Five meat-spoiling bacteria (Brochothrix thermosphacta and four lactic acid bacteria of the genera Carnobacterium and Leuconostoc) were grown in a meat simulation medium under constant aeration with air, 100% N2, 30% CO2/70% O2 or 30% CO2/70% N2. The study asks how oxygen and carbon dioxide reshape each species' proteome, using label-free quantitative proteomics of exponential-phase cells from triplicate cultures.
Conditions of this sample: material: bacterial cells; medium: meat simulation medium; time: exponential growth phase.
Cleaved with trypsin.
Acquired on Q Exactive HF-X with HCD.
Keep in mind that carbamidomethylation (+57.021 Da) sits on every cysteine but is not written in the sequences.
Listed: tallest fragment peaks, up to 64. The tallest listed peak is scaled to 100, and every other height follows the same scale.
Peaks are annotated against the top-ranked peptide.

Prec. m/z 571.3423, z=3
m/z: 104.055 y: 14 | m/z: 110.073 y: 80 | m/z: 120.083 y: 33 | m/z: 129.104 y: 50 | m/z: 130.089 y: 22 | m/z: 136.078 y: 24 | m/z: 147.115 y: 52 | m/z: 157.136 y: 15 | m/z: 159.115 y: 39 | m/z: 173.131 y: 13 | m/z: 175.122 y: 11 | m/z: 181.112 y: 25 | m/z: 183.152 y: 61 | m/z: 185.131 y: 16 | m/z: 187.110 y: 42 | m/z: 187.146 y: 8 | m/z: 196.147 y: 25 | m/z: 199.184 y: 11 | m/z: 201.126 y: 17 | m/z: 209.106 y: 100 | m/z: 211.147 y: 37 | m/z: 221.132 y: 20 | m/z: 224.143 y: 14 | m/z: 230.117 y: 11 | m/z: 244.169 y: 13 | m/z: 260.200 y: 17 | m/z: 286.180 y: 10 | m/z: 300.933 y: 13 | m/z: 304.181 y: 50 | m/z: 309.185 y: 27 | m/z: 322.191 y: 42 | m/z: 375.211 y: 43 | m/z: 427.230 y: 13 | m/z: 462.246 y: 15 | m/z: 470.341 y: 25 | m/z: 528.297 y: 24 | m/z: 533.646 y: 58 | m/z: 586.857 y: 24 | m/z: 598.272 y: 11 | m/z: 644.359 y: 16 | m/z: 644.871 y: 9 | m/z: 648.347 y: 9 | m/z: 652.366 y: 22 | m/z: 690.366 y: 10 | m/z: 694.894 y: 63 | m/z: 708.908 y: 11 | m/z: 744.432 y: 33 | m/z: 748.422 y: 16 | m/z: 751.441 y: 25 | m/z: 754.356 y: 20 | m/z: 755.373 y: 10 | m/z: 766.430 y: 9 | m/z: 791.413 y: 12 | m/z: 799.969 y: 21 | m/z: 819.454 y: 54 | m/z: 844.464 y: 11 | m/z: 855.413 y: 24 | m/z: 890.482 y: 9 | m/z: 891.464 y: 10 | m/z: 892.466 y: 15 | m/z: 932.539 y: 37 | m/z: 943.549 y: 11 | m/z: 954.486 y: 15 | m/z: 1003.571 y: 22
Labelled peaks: y1 +K = 147.115; y2 +I = 260.200; y3++ +L = 187.146; y4 +P = 470.341; y9 = 943.549; y11++ +TK = 586.857; y13++ +TN[Deamidated] = 694.894; y14++ +I = 751.441; y15++ +P = 799.969; y15+++ = 533.646; b2 +IP = 211.147; y1-H2O = 129.104; y1-NH3 = 130.089; a2 = 183.152
Candidate peptides:
#1 IPITN[Deamidated]TKGESSIPLIK	high, 98%
Modifications: deamidation on N5; Molecular formula: C77H134N18O25; Monoisotopic mass: 1710.9768 Da; Mass error: +16.5 ppm; Bonds covered: 9 of 15; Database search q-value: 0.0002